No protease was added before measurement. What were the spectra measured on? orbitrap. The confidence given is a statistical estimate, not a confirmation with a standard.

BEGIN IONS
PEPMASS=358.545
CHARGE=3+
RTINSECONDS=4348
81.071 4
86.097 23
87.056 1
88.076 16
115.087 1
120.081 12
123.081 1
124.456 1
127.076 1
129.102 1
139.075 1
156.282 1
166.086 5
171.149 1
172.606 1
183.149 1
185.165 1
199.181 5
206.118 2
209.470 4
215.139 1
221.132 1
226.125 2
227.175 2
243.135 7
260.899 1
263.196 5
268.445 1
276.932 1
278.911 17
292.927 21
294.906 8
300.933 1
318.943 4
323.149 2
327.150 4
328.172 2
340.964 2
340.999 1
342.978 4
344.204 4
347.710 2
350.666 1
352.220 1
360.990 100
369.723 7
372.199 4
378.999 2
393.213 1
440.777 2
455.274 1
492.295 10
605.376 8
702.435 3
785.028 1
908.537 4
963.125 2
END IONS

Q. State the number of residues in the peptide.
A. The peptide is 10 residues long.

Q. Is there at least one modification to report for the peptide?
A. The answer is no.

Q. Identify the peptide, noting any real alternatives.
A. GRGTPLRLGF, very high, 99%

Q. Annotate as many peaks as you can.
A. 166.086 y(1); 492.295 y(4); 605.376 y(5); 702.435 y(6); 372.199 b(4); 369.723 b(7)^2; 908.537 b(9); 127.076 b(3)-H2O^2; 226.125 b(5)-H2O^2; 344.204 a(4); 86.097 immonium L/I; 120.081 immonium F

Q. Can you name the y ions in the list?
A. y1, y4, y5 and y6.